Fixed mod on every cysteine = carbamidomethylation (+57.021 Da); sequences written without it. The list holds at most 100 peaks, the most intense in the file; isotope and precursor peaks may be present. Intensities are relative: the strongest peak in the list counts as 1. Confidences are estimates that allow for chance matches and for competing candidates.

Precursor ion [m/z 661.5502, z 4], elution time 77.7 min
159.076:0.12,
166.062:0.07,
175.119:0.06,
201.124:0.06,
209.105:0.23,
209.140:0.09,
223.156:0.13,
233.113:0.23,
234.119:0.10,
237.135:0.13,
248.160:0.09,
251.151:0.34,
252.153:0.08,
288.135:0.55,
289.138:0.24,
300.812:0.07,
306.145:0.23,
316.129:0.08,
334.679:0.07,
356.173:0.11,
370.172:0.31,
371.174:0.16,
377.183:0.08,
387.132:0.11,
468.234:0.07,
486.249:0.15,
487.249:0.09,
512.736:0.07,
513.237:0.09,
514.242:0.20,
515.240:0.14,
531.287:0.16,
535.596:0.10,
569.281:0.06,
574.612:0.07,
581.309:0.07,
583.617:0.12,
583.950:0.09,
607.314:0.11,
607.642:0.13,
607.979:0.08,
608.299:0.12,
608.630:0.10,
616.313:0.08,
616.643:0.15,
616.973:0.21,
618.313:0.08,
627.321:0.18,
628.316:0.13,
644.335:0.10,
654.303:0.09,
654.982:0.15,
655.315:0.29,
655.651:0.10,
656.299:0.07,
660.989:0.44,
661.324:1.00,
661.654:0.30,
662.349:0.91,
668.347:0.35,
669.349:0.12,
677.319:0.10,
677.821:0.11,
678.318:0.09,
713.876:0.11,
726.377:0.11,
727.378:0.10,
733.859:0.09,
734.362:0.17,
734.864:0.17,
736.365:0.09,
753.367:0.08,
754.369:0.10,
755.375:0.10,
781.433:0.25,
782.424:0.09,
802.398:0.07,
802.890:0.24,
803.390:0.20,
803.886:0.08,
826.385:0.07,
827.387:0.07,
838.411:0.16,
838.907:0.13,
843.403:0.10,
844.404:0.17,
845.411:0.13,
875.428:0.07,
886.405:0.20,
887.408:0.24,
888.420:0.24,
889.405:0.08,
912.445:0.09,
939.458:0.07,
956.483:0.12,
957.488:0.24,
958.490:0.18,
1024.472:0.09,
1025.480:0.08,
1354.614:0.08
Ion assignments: y1 at 175.119; y5++ at 334.679; b3 at 387.132; y4 at 531.287; y5 at 668.347; y5 isotope at 669.349; y12++ at 713.876; y6 at 781.433
Peptide: CPEMTDQAHM[Oxidation]PYTNAVIHEVQR, weak, 60%; or CPEM[Oxidation]TDQAHMPYTNAVIHEVQR, very weak, 30%
Too few site-determining ions to place the modification firmly.

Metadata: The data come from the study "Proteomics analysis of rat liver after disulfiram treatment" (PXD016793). The sample was obtained from Rattus norvegicus. The sample: strain: Sprague-Dawley; material: liver; treatment: none (standard diet alone); dose: 0 mg/kg body weight; medium: standard diet; time: 12 weeks. Digested with trypsin. Measured on Q Exactive (HCD).